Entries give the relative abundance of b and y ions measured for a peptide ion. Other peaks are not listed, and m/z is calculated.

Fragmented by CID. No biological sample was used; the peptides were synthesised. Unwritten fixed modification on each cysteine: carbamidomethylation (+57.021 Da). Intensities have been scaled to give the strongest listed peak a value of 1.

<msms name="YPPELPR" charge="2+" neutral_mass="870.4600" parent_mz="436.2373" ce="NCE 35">
<ions>
<pt mz="175.119" y="0.004" ion="y(1)"/>
<pt mz="261.123" y="0.290" ion="b(2)"/>
<pt mz="272.172" y="0.012" ion="y(2)"/>
<pt mz="306.179" y="0.195" ion="y(5)++"/>
<pt mz="354.706" y="0.385" ion="y(6)++"/>
<pt mz="358.176" y="0.011" ion="b(3)"/>
<pt mz="385.256" y="0.028" ion="y(3)"/>
<pt mz="487.219" y="0.008" ion="b(4)"/>
<pt mz="514.298" y="0.014" ion="y(4)"/>
<pt mz="600.303" y="0.009" ion="b(5)"/>
<pt mz="611.351" y="1.000" ion="y(5)"/>
<pt mz="697.356" y="0.001" ion="b(6)"/>
<pt mz="708.404" y="0.008" ion="y(6)"/>
</ions>
</msms>

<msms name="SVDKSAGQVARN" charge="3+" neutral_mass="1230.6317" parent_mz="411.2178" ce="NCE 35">
<ions>
<pt mz="133.061" y="0.004" ion="y(1)"/>
<pt mz="187.108" y="0.130" ion="b(2)"/>
<pt mz="230.137" y="0.018" ion="y(4)++"/>
<pt mz="289.162" y="0.015" ion="y(2)"/>
<pt mz="294.167" y="0.010" ion="y(5)++"/>
<pt mz="302.135" y="0.008" ion="b(3)"/>
<pt mz="322.677" y="0.016" ion="y(6)++"/>
<pt mz="323.164" y="0.016" ion="b(7)++"/>
<pt mz="358.196" y="0.005" ion="y(7)++"/>
<pt mz="360.199" y="0.154" ion="y(3)"/>
<pt mz="387.193" y="0.088" ion="b(8)++"/>
<pt mz="430.230" y="0.008" ion="b(4)"/>
<pt mz="436.727" y="0.075" ion="b(9)++"/>
<pt mz="459.267" y="0.107" ion="y(4)"/>
<pt mz="465.759" y="0.028" ion="y(9)++"/>
<pt mz="472.246" y="0.009" ion="b(10)++"/>
<pt mz="523.273" y="1.000" ion="y(10)++"/>
<pt mz="550.296" y="0.031" ion="b(11)++"/>
<pt mz="572.807" y="0.009" ion="y(11)++"/>
<pt mz="587.326" y="0.024" ion="y(5)"/>
<pt mz="588.299" y="0.013" ion="b(6)"/>
<pt mz="644.347" y="0.004" ion="y(6)"/>
<pt mz="645.320" y="0.011" ion="b(7)"/>
<pt mz="715.385" y="0.001" ion="y(7)"/>
<pt mz="773.379" y="0.035" ion="b(8)"/>
<pt mz="872.447" y="0.001" ion="b(9)"/>
</ions>
</msms>

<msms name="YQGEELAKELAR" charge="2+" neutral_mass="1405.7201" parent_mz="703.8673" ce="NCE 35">
<ions>
<pt mz="246.156" y="0.040" ion="y(2)"/>
<pt mz="292.129" y="0.207" ion="b(2)"/>
<pt mz="344.211" y="0.003" ion="y(6)++"/>
<pt mz="349.151" y="0.053" ion="b(3)"/>
<pt mz="359.240" y="0.144" ion="y(3)"/>
<pt mz="400.753" y="0.024" ion="y(7)++"/>
<pt mz="460.230" y="0.032" ion="b(8)++"/>
<pt mz="465.274" y="0.051" ion="y(8)++"/>
<pt mz="478.193" y="0.044" ion="b(4)"/>
<pt mz="488.283" y="0.331" ion="y(4)"/>
<pt mz="529.796" y="0.031" ion="y(9)++"/>
<pt mz="558.306" y="0.755" ion="y(10)++"/>
<pt mz="581.293" y="0.003" ion="b(10)++"/>
<pt mz="607.236" y="0.033" ion="b(5)"/>
<pt mz="616.378" y="0.341" ion="y(5)"/>
<pt mz="622.336" y="0.176" ion="y(11)++"/>
<pt mz="687.415" y="0.541" ion="y(6)"/>
<pt mz="720.320" y="0.023" ion="b(6)"/>
<pt mz="791.357" y="0.053" ion="b(7)"/>
<pt mz="800.499" y="0.345" ion="y(7)"/>
<pt mz="919.452" y="0.038" ion="b(8)"/>
<pt mz="929.541" y="0.390" ion="y(8)"/>
<pt mz="1048.495" y="0.087" ion="b(9)"/>
<pt mz="1058.584" y="0.094" ion="y(9)"/>
<pt mz="1115.605" y="1.000" ion="y(10)"/>
<pt mz="1161.579" y="0.039" ion="b(10)"/>
<pt mz="1232.616" y="0.067" ion="b(11)"/>
<pt mz="1243.664" y="0.007" ion="y(11)"/>
</ions>
</msms>

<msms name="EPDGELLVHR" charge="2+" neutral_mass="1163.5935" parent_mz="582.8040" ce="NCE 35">
<ions>
<pt mz="175.119" y="0.141" ion="y(1)"/>
<pt mz="227.103" y="0.008" ion="b(2)"/>
<pt mz="312.178" y="0.786" ion="y(2)"/>
<pt mz="319.211" y="0.018" ion="y(5)++"/>
<pt mz="342.130" y="0.016" ion="b(3)"/>
<pt mz="383.732" y="0.005" ion="y(6)++"/>
<pt mz="399.151" y="0.021" ion="b(4)"/>
<pt mz="411.246" y="0.833" ion="y(3)"/>
<pt mz="412.243" y="1.000" ion="y(7)++"/>
<pt mz="495.748" y="0.004" ion="b(9)++"/>
<pt mz="518.283" y="0.575" ion="y(9)++"/>
<pt mz="524.330" y="0.628" ion="y(4)"/>
<pt mz="528.194" y="0.055" ion="b(5)"/>
<pt mz="637.414" y="0.688" ion="y(5)"/>
<pt mz="641.278" y="0.044" ion="b(6)"/>
<pt mz="754.362" y="0.077" ion="b(7)"/>
<pt mz="766.457" y="0.066" ion="y(6)"/>
<pt mz="823.478" y="0.219" ion="y(7)"/>
<pt mz="853.430" y="0.093" ion="b(8)"/>
<pt mz="938.505" y="0.073" ion="y(8)"/>
<pt mz="990.489" y="0.119" ion="b(9)"/>
<pt mz="1035.558" y="0.001" ion="y(9)"/>
</ions>
</msms>

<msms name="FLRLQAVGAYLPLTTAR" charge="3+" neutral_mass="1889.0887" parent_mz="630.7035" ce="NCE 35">
<ions>
<pt mz="209.134" y="0.001" ion="b(3)++"/>
<pt mz="224.629" y="0.001" ion="y(4)++"/>
<pt mz="246.156" y="0.007" ion="y(2)"/>
<pt mz="261.160" y="0.020" ion="b(2)"/>
<pt mz="281.171" y="0.001" ion="y(5)++"/>
<pt mz="329.698" y="0.185" ion="y(6)++"/>
<pt mz="329.705" y="0.185" ion="b(5)++"/>
<pt mz="347.204" y="0.032" ion="y(3)"/>
<pt mz="365.224" y="0.004" ion="b(6)++"/>
<pt mz="386.240" y="0.044" ion="y(7)++"/>
<pt mz="414.758" y="0.039" ion="b(7)++"/>
<pt mz="417.261" y="0.004" ion="b(3)"/>
<pt mz="443.269" y="0.009" ion="b(8)++"/>
<pt mz="448.251" y="0.065" ion="y(4)"/>
<pt mz="467.771" y="0.025" ion="y(8)++"/>
<pt mz="478.787" y="0.080" ion="b(9)++"/>
<pt mz="503.290" y="0.011" ion="y(9)++"/>
<pt mz="530.345" y="0.007" ion="b(4)"/>
<pt mz="531.801" y="0.029" ion="y(10)++"/>
<pt mz="560.319" y="0.231" ion="b(10)++"/>
<pt mz="561.336" y="0.226" ion="y(5)"/>
<pt mz="581.335" y="0.033" ion="y(11)++"/>
<pt mz="616.854" y="0.602" ion="y(12)++"/>
<pt mz="616.861" y="0.602" ion="b(11)++"/>
<pt mz="658.388" y="1.000" ion="y(6)"/>
<pt mz="658.404" y="1.000" ion="b(5)"/>
<pt mz="665.388" y="0.018" ion="b(12)++"/>
<pt mz="721.930" y="0.060" ion="b(13)++"/>
<pt mz="729.441" y="0.018" ion="b(6)"/>
<pt mz="771.472" y="0.158" ion="y(7)"/>
<pt mz="772.453" y="0.109" ion="b(14)++"/>
<pt mz="815.475" y="0.162" ion="y(15)++"/>
<pt mz="822.977" y="0.023" ion="b(15)++"/>
<pt mz="828.509" y="0.038" ion="b(7)"/>
<pt mz="858.496" y="0.013" ion="b(16)++"/>
<pt mz="872.017" y="0.003" ion="y(16)++"/>
<pt mz="885.531" y="0.012" ion="b(8)"/>
<pt mz="934.536" y="0.079" ion="y(8)"/>
<pt mz="956.568" y="0.039" ion="b(9)"/>
<pt mz="1005.573" y="0.009" ion="y(9)"/>
<pt mz="1062.594" y="0.036" ion="y(10)"/>
<pt mz="1119.631" y="0.050" ion="b(10)"/>
<pt mz="1161.663" y="0.002" ion="y(11)"/>
<pt mz="1232.700" y="0.055" ion="y(12)"/>
<pt mz="1232.715" y="0.055" ion="b(11)"/>
</ions>
</msms>

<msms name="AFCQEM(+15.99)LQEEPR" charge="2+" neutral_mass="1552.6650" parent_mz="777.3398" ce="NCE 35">
<ions>
<pt mz="219.113" y="0.001" ion="b(2)"/>
<pt mz="272.172" y="0.472" ion="y(2)"/>
<pt mz="379.143" y="0.081" ion="b(3)"/>
<pt mz="401.214" y="0.286" ion="y(3)"/>
<pt mz="507.202" y="0.029" ion="b(4)"/>
<pt mz="524.242" y="0.001" ion="y(8)++"/>
<pt mz="530.257" y="0.401" ion="y(4)"/>
<pt mz="588.272" y="0.010" ion="y(9)++"/>
<pt mz="636.245" y="0.124" ion="b(5)"/>
<pt mz="658.315" y="0.366" ion="y(5)"/>
<pt mz="668.287" y="1.000" ion="y(10)++"/>
<pt mz="741.821" y="0.044" ion="y(11)++"/>
<pt mz="771.400" y="0.123" ion="y(6)"/>
<pt mz="783.280" y="0.018" ion="b(6)"/>
<pt mz="896.364" y="0.218" ion="b(7)"/>
<pt mz="918.435" y="0.244" ion="y(7)"/>
<pt mz="1024.423" y="0.244" ion="b(8)"/>
<pt mz="1047.478" y="0.247" ion="y(8)"/>
<pt mz="1153.465" y="0.286" ion="b(9)"/>
<pt mz="1175.536" y="0.191" ion="y(9)"/>
<pt mz="1282.508" y="0.387" ion="b(10)"/>
<pt mz="1335.567" y="0.041" ion="y(10)"/>
<pt mz="1379.561" y="0.021" ion="b(11)"/>
</ions>
</msms>

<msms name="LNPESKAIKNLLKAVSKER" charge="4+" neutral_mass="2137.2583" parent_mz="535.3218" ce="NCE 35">
<ions>
<pt mz="173.768" y="0.001" ion="y(4)+++"/>
<pt mz="175.119" y="0.060" ion="y(1)"/>
<pt mz="228.134" y="1.000" ion="b(2)"/>
<pt mz="230.470" y="0.016" ion="y(6)+++"/>
<pt mz="260.148" y="0.013" ion="y(4)++"/>
<pt mz="273.168" y="0.008" ion="y(7)+++"/>
<pt mz="304.162" y="0.030" ion="y(2)"/>
<pt mz="309.682" y="0.030" ion="y(5)++"/>
<pt mz="325.187" y="0.010" ion="b(3)"/>
<pt mz="335.182" y="0.002" ion="b(6)++"/>
<pt mz="345.201" y="0.171" ion="y(6)++"/>
<pt mz="348.557" y="0.008" ion="y(9)+++"/>
<pt mz="365.877" y="0.009" ion="b(10)+++"/>
<pt mz="386.572" y="0.101" ion="y(10)+++"/>
<pt mz="409.248" y="0.063" ion="y(7)++"/>
<pt mz="429.270" y="0.052" ion="y(11)+++"/>
<pt mz="432.257" y="0.061" ion="y(3)"/>
<pt mz="441.266" y="0.022" ion="b(12)+++"/>
<pt mz="454.230" y="0.023" ion="b(4)"/>
<pt mz="465.790" y="0.090" ion="y(8)++"/>
<pt mz="466.965" y="0.035" ion="y(12)+++"/>
<pt mz="483.964" y="0.040" ion="b(13)+++"/>
<pt mz="490.644" y="0.092" ion="y(13)+++"/>
<pt mz="507.643" y="0.687" ion="b(14)+++"/>
<pt mz="519.289" y="0.188" ion="y(4)"/>
<pt mz="522.332" y="0.132" ion="y(9)++"/>
<pt mz="540.666" y="0.025" ion="b(15)+++"/>
<pt mz="548.311" y="0.064" ion="b(10)++"/>
<pt mz="569.677" y="0.066" ion="b(16)+++"/>
<pt mz="579.354" y="0.323" ion="y(10)++"/>
<pt mz="605.367" y="0.164" ion="y(16)+++"/>
<pt mz="612.375" y="0.291" ion="b(17)+++"/>
<pt mz="618.357" y="0.140" ion="y(5)"/>
<pt mz="637.718" y="0.501" ion="y(17)+++"/>
<pt mz="643.401" y="0.144" ion="y(11)++"/>
<pt mz="655.389" y="0.200" ion="b(18)+++"/>
<pt mz="661.396" y="0.072" ion="b(12)++"/>
<pt mz="689.394" y="0.211" ion="y(6)"/>
<pt mz="699.943" y="0.048" ion="y(12)++"/>
<pt mz="725.443" y="0.141" ion="b(13)++"/>
<pt mz="735.462" y="0.201" ion="y(13)++"/>
<pt mz="740.394" y="0.057" ion="b(7)"/>
<pt mz="799.509" y="0.024" ion="y(14)++"/>
<pt mz="810.496" y="0.015" ion="b(15)++"/>
<pt mz="817.489" y="0.059" ion="y(7)"/>
<pt mz="843.025" y="0.308" ion="y(15)++"/>
<pt mz="853.478" y="0.027" ion="b(8)"/>
<pt mz="907.547" y="0.008" ion="y(16)++"/>
<pt mz="918.059" y="0.004" ion="b(17)++"/>
<pt mz="930.573" y="0.009" ion="y(8)"/>
<pt mz="956.073" y="0.004" ion="y(17)++"/>
<pt mz="981.573" y="0.016" ion="b(9)"/>
<pt mz="982.581" y="0.007" ion="b(18)++"/>
<pt mz="1043.657" y="0.002" ion="y(9)"/>
<pt mz="1095.616" y="0.016" ion="b(10)"/>
</ions>
</msms>

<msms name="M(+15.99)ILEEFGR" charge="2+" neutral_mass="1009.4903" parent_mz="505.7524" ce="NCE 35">
<ions>
<pt mz="175.119" y="0.089" ion="y(1)"/>
<pt mz="232.140" y="0.069" ion="y(2)"/>
<pt mz="254.629" y="0.006" ion="y(4)++"/>
<pt mz="261.127" y="0.285" ion="b(2)"/>
<pt mz="319.151" y="0.010" ion="y(5)++"/>
<pt mz="374.211" y="0.427" ion="b(3)"/>
<pt mz="379.209" y="0.201" ion="y(3)"/>
<pt mz="432.235" y="0.062" ion="y(7)++"/>
<pt mz="632.296" y="0.072" ion="b(5)"/>
<pt mz="637.294" y="0.541" ion="y(5)"/>
<pt mz="750.378" y="1.000" ion="y(6)"/>
<pt mz="779.364" y="0.030" ion="b(6)"/>
<pt mz="836.386" y="0.031" ion="b(7)"/>
<pt mz="863.462" y="0.073" ion="y(7)"/>
</ions>
</msms>

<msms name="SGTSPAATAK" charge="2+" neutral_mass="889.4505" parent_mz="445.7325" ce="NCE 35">
<ions>
<pt mz="145.061" y="0.057" ion="b(2)"/>
<pt mz="147.113" y="0.317" ion="y(1)"/>
<pt mz="218.150" y="0.002" ion="y(2)"/>
<pt mz="231.140" y="0.096" ion="y(5)++"/>
<pt mz="246.108" y="0.012" ion="b(3)"/>
<pt mz="279.666" y="0.008" ion="y(6)++"/>
<pt mz="319.198" y="0.044" ion="y(3)"/>
<pt mz="323.182" y="0.014" ion="y(7)++"/>
<pt mz="333.140" y="0.006" ion="b(4)"/>
<pt mz="373.706" y="1.000" ion="y(8)++"/>
<pt mz="390.235" y="0.036" ion="y(4)"/>
<pt mz="402.217" y="0.023" ion="y(9)++"/>
<pt mz="430.193" y="0.144" ion="b(5)"/>
<pt mz="461.272" y="0.002" ion="y(5)"/>
<pt mz="501.230" y="0.394" ion="b(6)"/>
<pt mz="558.325" y="0.047" ion="y(6)"/>
<pt mz="572.267" y="0.025" ion="b(7)"/>
<pt mz="645.357" y="0.042" ion="y(7)"/>
<pt mz="673.315" y="0.012" ion="b(8)"/>
<pt mz="744.352" y="0.715" ion="b(9)"/>
<pt mz="746.404" y="0.297" ion="y(8)"/>
<pt mz="803.426" y="0.006" ion="y(9)"/>
</ions>
</msms>

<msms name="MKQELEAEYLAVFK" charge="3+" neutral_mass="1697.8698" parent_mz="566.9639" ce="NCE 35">
<ions>
<pt mz="197.128" y="0.009" ion="y(3)++"/>
<pt mz="259.126" y="0.007" ion="b(4)++"/>
<pt mz="260.143" y="0.042" ion="b(2)"/>
<pt mz="289.189" y="0.021" ion="y(5)++"/>
<pt mz="294.181" y="0.259" ion="y(2)"/>
<pt mz="315.668" y="0.053" ion="b(5)++"/>
<pt mz="370.721" y="0.251" ion="y(6)++"/>
<pt mz="380.189" y="0.173" ion="b(6)++"/>
<pt mz="388.201" y="0.067" ion="b(3)"/>
<pt mz="393.250" y="0.310" ion="y(3)"/>
<pt mz="415.707" y="0.305" ion="b(7)++"/>
<pt mz="435.242" y="0.087" ion="y(7)++"/>
<pt mz="464.287" y="0.623" ion="y(4)"/>
<pt mz="470.761" y="0.221" ion="y(8)++"/>
<pt mz="480.229" y="0.667" ion="b(8)++"/>
<pt mz="517.244" y="0.108" ion="b(4)"/>
<pt mz="535.282" y="0.141" ion="y(9)++"/>
<pt mz="577.371" y="0.611" ion="y(5)"/>
<pt mz="591.824" y="0.058" ion="y(10)++"/>
<pt mz="618.302" y="0.283" ion="b(10)++"/>
<pt mz="630.328" y="0.210" ion="b(5)"/>
<pt mz="653.821" y="0.333" ion="b(11)++"/>
<pt mz="703.355" y="0.261" ion="b(12)++"/>
<pt mz="720.374" y="0.132" ion="y(12)++"/>
<pt mz="740.434" y="1.000" ion="y(6)"/>
<pt mz="759.371" y="0.349" ion="b(6)"/>
<pt mz="776.889" y="0.063" ion="b(13)++"/>
<pt mz="784.422" y="0.272" ion="y(13)++"/>
<pt mz="830.408" y="0.168" ion="b(7)"/>
<pt mz="869.477" y="0.399" ion="y(7)"/>
<pt mz="940.514" y="0.263" ion="y(8)"/>
<pt mz="959.450" y="0.181" ion="b(8)"/>
<pt mz="1069.556" y="0.055" ion="y(9)"/>
<pt mz="1122.514" y="0.066" ion="b(9)"/>
<pt mz="1182.641" y="0.006" ion="y(10)"/>
<pt mz="1306.635" y="0.003" ion="b(11)"/>
<pt mz="1405.703" y="0.007" ion="b(12)"/>
</ions>
</msms>